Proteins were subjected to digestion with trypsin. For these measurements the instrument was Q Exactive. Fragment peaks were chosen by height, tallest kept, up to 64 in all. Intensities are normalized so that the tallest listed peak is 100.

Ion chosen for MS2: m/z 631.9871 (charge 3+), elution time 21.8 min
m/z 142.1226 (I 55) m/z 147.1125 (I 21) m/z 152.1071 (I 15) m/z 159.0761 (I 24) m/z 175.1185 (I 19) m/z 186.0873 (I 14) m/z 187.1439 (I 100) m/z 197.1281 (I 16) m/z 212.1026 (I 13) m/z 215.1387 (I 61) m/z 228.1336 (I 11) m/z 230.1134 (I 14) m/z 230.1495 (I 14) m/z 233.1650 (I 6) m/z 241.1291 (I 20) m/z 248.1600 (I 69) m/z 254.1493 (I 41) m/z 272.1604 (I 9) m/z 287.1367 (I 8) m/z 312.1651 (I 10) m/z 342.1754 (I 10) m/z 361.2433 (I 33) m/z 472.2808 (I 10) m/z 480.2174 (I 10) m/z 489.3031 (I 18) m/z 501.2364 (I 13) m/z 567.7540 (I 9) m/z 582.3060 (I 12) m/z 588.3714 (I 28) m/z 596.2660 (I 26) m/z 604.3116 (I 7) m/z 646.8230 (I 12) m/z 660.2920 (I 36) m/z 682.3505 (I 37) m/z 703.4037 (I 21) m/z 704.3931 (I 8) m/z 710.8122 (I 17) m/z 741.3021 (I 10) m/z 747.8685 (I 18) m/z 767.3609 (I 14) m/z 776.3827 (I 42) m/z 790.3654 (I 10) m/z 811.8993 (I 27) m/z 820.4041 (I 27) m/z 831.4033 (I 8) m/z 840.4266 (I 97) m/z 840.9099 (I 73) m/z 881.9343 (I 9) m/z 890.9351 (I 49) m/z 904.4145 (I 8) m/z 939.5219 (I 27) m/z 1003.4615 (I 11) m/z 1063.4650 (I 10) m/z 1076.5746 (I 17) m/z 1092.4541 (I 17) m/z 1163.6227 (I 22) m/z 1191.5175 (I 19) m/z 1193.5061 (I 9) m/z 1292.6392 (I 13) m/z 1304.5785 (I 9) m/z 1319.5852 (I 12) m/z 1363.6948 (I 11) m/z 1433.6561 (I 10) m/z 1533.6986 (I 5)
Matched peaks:
147.1125	y1
248.1600	y2
361.2433	y3
489.3031	y4
588.3714	y5
703.4037	y6
939.5219	y8
1076.5746	y9
1163.6227	y10
582.3060	y10++
1363.6948	y12
682.3505	y12++
747.8685	y13++
776.3827	y14++
811.8993	y15++
890.9351	y17++
215.1387	b2
272.1604	b3
1533.6986	b15
767.3609	b15++
230.1495	y2-H2O
472.2808	y4-NH3
831.4033	y16-H2O++
881.9343	y17-H2O++
197.1281	b2-H2O
254.1493	b3-H2O
187.1439	a2
159.0761	internal TG
186.0873	internal GAG
212.1026	internal TGA-H2O
228.1336	internal VQ
230.1134	internal TGA
287.1367	internal TGAG
480.2174	internal HDVQ
Interpretation: ITGAGMAESHVHDVQITK
Conf.: firm, 99%
Modifications: none | Formula: C80H132N24O27S | Calculated mass: 1892.9414 Da | Bonds covered: 15 of 17 | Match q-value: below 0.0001 | Neutral mass: 1892.939 Da | Order not shown by the fragments: A7-E8, V11-H12